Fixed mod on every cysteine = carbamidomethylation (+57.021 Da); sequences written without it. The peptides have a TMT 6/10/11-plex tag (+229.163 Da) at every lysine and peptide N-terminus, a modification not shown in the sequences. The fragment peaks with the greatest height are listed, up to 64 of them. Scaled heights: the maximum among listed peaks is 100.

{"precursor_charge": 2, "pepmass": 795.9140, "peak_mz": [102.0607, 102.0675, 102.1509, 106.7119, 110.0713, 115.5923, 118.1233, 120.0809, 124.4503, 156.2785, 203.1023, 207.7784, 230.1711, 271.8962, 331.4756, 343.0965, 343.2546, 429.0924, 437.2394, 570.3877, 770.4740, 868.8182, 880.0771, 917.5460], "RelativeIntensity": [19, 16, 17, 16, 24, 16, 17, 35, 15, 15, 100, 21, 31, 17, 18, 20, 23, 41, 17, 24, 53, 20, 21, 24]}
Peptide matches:
#1 LNLAEFLNEDPS (confidence 90%)
PTMs: only the fixed ones | Elemental formula: C68[13C]4H112N15[15N]O24 | Calculated monoisotopic mass: 1589.8140 Da | Error: -0.3 ppm | Matched intensity: 47% | Bond coverage: 5 of 11 | Taxon: Rattus norvegicus | Observed mass: 1589.813 Da | Residues whose order the peaks leave open: N2-L3, A4-E5, L7-D10, P11-S12
What each peak is:
* 203.1023 = y2
* 343.2546 = b1
* 570.3877 = b3
* 770.4740 = b5
* 917.5460 = b6
* 120.0809 = immonium F
* 230.1711 = whole tag

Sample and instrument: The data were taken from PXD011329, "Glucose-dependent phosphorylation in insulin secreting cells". The origin of the sample is Rattus norvegicus. The proteins underwent trypsin digestion. The experiment used LTQ Orbitrap Elite as its mass spectrometer.